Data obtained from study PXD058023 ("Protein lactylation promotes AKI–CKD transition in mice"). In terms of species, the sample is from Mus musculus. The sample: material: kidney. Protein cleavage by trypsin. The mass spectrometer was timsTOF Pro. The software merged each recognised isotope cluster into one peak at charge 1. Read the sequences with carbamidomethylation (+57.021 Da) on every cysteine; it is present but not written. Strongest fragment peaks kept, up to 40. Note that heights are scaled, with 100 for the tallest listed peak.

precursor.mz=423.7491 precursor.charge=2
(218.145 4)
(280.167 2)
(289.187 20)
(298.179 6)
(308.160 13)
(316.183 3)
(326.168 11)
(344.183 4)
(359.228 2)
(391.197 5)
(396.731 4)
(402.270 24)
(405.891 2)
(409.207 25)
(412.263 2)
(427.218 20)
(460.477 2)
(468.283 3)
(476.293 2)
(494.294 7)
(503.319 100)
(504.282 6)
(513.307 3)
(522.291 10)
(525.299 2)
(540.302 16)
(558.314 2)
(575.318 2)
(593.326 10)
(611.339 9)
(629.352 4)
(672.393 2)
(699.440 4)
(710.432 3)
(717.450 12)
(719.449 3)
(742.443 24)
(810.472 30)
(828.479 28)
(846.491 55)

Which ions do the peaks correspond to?
289.187 -> y3 +AAK | 402.270 -> y4 +I | 503.319 -> y5 +T | 717.450 -> y6 +K(+86.04) | 359.228 -> y6²⁺ | 344.183 -> b2 +EK(+86.04) | 558.314 -> b4 +TI | 629.352 -> b5 +A | 699.440 -> y6-H2O | 326.168 -> b2-H2O | 427.218 -> b3-H2O | 540.302 -> b4-H2O | 611.339 -> b5-H2O | 316.183 -> a2 | 846.491 -> prec

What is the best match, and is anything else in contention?
EK(+86.04)TIAAK
ID confidence: high

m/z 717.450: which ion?
The peak at m/z 717.450 belongs to y6, i.e. the last 6 residues (KTIAAK), charge 1+.

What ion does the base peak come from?
Peak m/z 503.319 -> y5: the last 5 residues (TIAAK), charge 1+.